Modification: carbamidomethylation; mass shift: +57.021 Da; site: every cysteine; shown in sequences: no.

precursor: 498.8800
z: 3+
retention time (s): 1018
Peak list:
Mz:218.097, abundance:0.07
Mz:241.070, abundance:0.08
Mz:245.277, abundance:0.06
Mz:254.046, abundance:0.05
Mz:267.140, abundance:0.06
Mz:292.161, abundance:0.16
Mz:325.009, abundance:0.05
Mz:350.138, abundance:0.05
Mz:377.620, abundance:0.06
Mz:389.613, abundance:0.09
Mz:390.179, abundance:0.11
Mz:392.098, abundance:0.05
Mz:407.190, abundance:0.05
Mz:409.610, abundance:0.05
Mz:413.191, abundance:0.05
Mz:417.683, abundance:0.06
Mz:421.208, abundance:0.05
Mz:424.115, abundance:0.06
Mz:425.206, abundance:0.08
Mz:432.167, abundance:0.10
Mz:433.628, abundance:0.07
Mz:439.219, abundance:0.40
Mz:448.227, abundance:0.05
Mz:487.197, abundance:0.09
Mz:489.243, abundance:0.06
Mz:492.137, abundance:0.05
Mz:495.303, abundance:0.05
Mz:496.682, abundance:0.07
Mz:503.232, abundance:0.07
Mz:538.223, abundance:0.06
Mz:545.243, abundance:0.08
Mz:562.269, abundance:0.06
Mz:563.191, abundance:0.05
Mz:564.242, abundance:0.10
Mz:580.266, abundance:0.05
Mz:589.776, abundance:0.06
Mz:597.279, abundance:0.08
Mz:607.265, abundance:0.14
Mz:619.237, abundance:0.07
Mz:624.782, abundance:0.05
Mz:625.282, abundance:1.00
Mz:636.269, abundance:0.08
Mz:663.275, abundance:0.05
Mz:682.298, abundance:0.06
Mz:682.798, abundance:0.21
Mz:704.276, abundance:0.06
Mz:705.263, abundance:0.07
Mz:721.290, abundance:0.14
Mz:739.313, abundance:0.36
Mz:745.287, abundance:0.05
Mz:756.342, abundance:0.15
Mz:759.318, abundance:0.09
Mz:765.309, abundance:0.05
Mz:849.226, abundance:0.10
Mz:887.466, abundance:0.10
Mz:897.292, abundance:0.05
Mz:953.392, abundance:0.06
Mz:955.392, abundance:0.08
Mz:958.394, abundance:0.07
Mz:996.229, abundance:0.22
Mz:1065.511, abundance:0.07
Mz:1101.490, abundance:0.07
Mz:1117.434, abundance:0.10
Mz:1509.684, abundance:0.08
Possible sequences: {"MDKYSNMGEYKE": "99%"}
Molecular formula: C63H95N15O23S2 | Theoretical neutral mass: 1493.6167 Da | Mass error: +1.0 ppm | Backbone bonds with an ion: 5 of 11 | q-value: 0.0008 | Species: Flavobacterium johnsoniae | Neutral mass: 1493.618 Da | Order not fixed by the main ion series: K3-N6, G8-E9, Y10-E12
Explained peaks: [(407.190, "int(DKY)"), (421.208, "y3-H2O"), (439.219, "y3"), (607.265, "b5-H2O"), (624.782, "y10++"), (625.282, "y5"), (682.298, "y11++"), (721.290, "b6-H2O"), (739.313, "b6")]

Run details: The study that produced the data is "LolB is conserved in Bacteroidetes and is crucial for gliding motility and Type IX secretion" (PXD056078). The origin of the sample is Flavobacterium johnsoniae. Outer membrane fractions of Flavobacterium johnsoniae wild type and lolA1 or lolB1 deletion strains grown in rich CYE medium were compared by label-free proteomics. The aim was to see which outer membrane proteins and lipoproteins, especially gliding and Type IX secretion components, depend on LolA1 and LolB1. Proteolytic enzyme: trypsin. The mass spectrometer was timsTOF Pro.